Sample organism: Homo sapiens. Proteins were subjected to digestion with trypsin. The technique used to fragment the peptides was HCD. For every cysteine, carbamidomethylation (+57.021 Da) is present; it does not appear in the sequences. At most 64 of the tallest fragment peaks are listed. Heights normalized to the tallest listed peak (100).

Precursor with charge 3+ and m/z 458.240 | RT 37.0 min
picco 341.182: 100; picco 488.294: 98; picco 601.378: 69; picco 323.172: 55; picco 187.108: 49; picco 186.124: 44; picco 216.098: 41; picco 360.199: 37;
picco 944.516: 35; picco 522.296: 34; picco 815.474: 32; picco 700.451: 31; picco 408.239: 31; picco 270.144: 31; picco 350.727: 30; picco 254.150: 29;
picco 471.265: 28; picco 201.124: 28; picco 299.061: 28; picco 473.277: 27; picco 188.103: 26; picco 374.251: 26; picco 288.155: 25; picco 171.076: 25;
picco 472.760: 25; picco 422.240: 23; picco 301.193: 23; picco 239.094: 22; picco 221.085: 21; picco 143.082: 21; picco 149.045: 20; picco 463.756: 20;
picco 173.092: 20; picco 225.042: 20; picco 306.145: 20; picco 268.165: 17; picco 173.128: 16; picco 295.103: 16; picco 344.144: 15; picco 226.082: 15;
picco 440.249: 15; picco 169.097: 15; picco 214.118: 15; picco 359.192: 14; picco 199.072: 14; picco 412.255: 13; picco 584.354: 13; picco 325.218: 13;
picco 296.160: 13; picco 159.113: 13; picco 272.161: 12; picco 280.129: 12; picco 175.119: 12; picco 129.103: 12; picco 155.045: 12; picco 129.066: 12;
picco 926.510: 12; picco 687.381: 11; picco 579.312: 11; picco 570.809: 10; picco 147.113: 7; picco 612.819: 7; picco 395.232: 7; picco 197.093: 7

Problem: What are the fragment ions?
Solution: [(129.10, "y1-H2O"), (147.11, "y1"), (188.10, "a2"), (199.07, "b2-NH3"), (216.10, "b2"), (301.19, "y5++"), (344.14, "internal-VED"), (350.73, "y6++"), (374.25, "y3"), (408.24, "y7++"), (463.76, "y8-H2O++"), (471.27, "y4-NH3"), (472.76, "y8++"), (488.29, "y4"), (522.30, "y9++"), (570.81, "y10-NH3++"), (579.31, "y10++"), (584.35, "y5-NH3"), (601.38, "y5"), (700.45, "y6"), (815.47, "y7"), (926.51, "y8-H2O"), (944.52, "y8")]

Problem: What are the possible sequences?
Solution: NTNVEDVLNARK (prob. 90%)